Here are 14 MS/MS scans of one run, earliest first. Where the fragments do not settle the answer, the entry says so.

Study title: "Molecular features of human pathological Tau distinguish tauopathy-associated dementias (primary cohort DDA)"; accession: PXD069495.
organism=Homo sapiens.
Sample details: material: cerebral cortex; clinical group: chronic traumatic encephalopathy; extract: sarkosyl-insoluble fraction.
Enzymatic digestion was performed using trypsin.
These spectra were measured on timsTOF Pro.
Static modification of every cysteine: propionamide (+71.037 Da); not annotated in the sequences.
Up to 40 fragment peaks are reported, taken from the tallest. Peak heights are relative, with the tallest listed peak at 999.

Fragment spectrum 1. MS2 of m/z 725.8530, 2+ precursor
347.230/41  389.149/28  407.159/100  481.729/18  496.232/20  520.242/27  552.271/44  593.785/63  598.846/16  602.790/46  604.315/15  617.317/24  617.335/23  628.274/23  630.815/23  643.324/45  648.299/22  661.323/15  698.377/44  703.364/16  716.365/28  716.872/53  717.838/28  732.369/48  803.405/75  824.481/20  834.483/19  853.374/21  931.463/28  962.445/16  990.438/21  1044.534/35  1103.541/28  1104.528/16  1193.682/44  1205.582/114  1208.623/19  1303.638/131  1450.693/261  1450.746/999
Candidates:
1) NEYLQADEANKR	confident
Peak identities:
1450.693	precursor
407.159	b_3
803.405	y_7
732.369	y_6
1044.534	y_9
931.463	y_8
389.149	b_3-H2O
520.242	b_4
617.335	y_5
648.299	b_5
604.315	y_10++

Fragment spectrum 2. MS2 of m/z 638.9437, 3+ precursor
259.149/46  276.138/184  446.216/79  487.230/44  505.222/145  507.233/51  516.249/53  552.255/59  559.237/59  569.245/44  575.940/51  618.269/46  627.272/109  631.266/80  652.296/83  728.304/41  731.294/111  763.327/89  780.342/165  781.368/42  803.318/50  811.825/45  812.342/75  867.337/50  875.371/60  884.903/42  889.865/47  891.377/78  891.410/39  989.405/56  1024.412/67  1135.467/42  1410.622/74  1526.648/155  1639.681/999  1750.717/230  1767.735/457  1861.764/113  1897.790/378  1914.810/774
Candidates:
1) FQNDRTEDEQFNDEK	confident
Peak identities:
1639.681	b_13
1914.810	precursor
1767.735	y_14
1750.717	b_14-H2O
276.138	b_2
780.342	y_6
505.222	y_4
763.327	y_12++
652.296	y_5
891.377	y_7-H2O
1410.622	y_11
1024.412	y_8
875.371	y_14-H2O++
559.237	b_9-H2O++
989.405	b_8-NH3
811.825	b_13-NH3++
487.230	internal NDRT
1135.467	b_9
891.410	b_7

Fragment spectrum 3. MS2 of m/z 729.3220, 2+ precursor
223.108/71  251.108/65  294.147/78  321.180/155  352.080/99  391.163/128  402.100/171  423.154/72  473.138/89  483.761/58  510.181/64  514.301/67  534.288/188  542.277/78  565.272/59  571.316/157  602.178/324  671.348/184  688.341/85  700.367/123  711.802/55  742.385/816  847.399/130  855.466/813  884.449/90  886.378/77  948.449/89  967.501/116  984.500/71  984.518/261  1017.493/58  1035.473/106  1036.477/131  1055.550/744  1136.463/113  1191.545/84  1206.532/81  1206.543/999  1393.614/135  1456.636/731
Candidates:
1) SGDYSTM[+15.9949]EGPELR	probable
Peak identities:
571.316	y_5
1036.477	y_9 isotope
847.399	y_7
700.367	y_6
1035.473	y_9
884.449	y_8-CH4SO
948.449	y_8
423.154	b_4
514.301	y_4
510.181	b_5

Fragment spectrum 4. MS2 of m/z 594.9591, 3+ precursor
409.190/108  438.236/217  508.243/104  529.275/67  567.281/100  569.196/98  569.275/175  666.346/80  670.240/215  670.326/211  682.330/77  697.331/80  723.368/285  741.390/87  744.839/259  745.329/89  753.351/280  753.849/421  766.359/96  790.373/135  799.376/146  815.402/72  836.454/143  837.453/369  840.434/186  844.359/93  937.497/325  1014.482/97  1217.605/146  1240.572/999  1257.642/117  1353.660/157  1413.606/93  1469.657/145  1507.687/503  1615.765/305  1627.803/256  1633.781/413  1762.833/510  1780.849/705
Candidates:
1) SVENLPECGITHEQR	probable
Peak identities:
1240.572	y_10
670.326	y_5
840.434	y_7
569.275	y_4
1353.660	y_11
1014.482	y_8

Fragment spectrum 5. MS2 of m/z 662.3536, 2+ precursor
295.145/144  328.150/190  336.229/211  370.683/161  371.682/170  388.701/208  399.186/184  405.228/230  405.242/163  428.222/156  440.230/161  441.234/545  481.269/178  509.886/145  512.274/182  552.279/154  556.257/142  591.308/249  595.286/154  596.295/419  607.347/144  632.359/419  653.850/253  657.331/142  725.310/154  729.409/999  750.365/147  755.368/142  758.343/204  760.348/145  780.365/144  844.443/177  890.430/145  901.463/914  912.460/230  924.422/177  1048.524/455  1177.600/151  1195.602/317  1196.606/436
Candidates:
1) KFFGDPTELAAK	confident
Peak identities:
729.409	y_7
901.463	y_9
441.234	internal PTEL
1048.524	y_10
1196.606	y_11 isotope
632.359	y_6
1195.602	y_11
653.850	precursor-NH3++
405.228	b_3-H2O
328.150	internal PTE
512.274	internal PTELA
844.443	y_8
595.286	b_5
1177.600	b_11
295.145	internal FF

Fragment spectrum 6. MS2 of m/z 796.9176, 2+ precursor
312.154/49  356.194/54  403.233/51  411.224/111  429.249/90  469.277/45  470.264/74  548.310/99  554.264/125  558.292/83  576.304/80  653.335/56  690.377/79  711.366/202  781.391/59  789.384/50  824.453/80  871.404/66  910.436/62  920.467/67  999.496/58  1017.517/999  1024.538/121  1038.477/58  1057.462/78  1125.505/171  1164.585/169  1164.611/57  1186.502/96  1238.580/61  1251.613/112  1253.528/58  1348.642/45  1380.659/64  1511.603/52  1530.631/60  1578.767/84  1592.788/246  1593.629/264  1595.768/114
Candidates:
1) VLESFPTESSIQQK	confident
Peak identities:
1017.517	y_9
1164.585	y_10
1251.613	y_11
411.224	b_4-H2O
548.310	a_5
558.292	b_5-H2O
576.304	b_5
690.377	y_6
920.467	y_8
1380.659	y_12
403.233	y_3

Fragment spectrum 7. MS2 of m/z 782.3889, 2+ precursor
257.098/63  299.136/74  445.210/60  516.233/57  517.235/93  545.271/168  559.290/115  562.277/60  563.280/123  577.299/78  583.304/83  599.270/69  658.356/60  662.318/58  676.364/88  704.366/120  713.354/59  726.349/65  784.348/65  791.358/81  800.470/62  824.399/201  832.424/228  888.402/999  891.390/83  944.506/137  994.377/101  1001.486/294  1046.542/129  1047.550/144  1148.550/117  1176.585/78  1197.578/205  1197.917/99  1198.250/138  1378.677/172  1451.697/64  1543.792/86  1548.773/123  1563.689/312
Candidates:
1) VTQSFLPPGWEM[+15.9949]R	probable
Peak identities:
888.402	y_7
1001.486	y_8
824.399	y_7-CH4SO
545.271	b_5-H2O
563.280	b_5
1148.550	y_9
676.364	b_6
658.356	b_6-H2O

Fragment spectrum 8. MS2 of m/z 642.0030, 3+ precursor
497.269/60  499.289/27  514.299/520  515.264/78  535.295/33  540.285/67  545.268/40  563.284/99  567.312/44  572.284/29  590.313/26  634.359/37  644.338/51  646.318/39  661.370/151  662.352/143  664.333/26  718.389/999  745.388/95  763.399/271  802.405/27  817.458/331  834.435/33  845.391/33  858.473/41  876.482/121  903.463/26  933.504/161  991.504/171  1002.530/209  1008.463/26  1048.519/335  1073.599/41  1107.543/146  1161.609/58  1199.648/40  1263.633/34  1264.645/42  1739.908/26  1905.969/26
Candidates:
1) YKDGVVTIGCVGFPNVGK	confident
Peak identities:
718.389	y_7
514.299	y_5
1048.519	y_10
817.458	y_8
763.399	b_7
991.504	y_9
933.504	b_9
661.370	y_6
1107.543	b_10
662.352	b_6
876.482	b_8
563.284	b_5
745.388	b_7-H2O
497.269	y_5-NH3
1161.609	y_11
644.338	b_6-H2O
1264.645	b_12 isotope
858.473	b_8-H2O
545.268	b_5-H2O
634.359	a_6
1263.633	b_12
802.405	b_15-H2O++

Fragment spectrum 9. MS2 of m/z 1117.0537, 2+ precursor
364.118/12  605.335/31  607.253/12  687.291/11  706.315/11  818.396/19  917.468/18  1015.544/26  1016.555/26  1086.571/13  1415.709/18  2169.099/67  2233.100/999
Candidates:
1) SM[+15.9949]EIEVLVDADPVVDSSQKR	probable
Peak identities:
2233.100	precursor
605.335	y_5
1016.555	y_9 isotope
1015.544	y_9
818.396	b_7
917.468	b_8
1415.709	y_13
364.118	b_3
687.291	b_6-H2O

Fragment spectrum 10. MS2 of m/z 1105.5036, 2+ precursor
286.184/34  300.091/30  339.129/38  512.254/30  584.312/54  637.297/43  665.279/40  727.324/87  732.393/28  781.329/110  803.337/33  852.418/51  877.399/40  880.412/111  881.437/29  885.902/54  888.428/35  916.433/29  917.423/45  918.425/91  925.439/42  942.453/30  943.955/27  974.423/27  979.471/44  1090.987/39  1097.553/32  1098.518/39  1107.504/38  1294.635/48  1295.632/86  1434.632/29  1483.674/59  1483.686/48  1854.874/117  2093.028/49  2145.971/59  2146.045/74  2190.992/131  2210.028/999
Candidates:
1) YYLATDPM[+15.9949]SGAVFLSDSNSR	probable
Peak identities:
727.324	b_6
885.902	y_17++
1483.686	y_14
925.439	y_8
665.279	y_6
877.399	y_17-NH3++
942.453	y_18++

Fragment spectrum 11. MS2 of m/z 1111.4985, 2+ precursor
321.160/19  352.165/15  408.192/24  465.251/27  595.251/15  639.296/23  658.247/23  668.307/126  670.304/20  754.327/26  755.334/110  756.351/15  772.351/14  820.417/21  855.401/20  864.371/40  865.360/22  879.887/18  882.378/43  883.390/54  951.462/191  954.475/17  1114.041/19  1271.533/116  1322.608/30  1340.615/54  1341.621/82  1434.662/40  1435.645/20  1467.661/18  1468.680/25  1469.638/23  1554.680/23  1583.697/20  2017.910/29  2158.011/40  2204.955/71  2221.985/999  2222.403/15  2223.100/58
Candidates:
1) GFFICDQPYEPVSPYSCK	confident
Peak identities:
2221.985	precursor
951.462	y_8
668.307	y_5
1271.533	b_10
755.334	y_6
1341.621	y_11 isotope
1340.615	y_11
882.378	b_7
864.371	b_7-H2O
1322.608	y_11-H2O
2017.910	y_16
465.251	b_4
754.327	b_6
1468.680	y_12
408.192	y_3
1554.680	b_13
639.296	b_5
865.360	b_7-NH3
1583.697	y_13
321.160	y_2
1467.661	b_12
352.165	b_3

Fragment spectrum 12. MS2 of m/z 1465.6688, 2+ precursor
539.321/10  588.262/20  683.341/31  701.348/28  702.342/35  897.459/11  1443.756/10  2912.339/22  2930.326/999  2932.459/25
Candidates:
1) ISDNSLAPVADFSYPAESSSCLDNSAAK	possible
Peak identities:
2930.326	precursor
683.341	b_7-H2O
701.348	b_7
588.262	y_6-NH3
897.459	b_9

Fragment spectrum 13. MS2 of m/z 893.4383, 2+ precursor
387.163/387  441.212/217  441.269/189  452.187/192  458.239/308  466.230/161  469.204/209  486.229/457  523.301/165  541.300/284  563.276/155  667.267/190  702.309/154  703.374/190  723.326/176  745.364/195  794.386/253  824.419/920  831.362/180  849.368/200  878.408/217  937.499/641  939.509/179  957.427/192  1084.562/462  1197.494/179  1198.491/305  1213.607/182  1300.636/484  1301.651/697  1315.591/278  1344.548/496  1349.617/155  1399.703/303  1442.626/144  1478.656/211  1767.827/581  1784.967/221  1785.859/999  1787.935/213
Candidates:
1) SGNQVSEFISNTFLDK	probable
Peak identities:
1785.859	precursor
824.419	y_7
937.499	y_8
1300.636	y_11
1084.562	y_9
486.229	b_5
387.163	b_4
1399.703	y_12
469.204	b_5-NH3
849.368	b_8
1213.607	y_10
831.362	b_8-H2O
702.309	b_7

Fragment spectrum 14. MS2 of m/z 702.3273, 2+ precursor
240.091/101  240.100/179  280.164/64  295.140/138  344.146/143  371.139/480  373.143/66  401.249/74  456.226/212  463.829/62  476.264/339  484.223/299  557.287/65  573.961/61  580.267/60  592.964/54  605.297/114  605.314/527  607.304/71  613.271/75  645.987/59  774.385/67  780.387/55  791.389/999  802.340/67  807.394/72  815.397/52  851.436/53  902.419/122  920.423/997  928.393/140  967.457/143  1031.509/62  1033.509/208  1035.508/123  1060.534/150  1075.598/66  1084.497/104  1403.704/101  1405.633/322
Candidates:
1) [-17.0265]-QQMLEWEMAVR	confident
Peak identities:
791.389	y_6
920.423	y_7
605.314	y_5
371.139	b_3
476.264	y_4
484.223	b_4
456.226	a_4
1033.509	y_8
240.100	b_2
928.393	b_7
902.419	y_7-H2O
613.271	b_5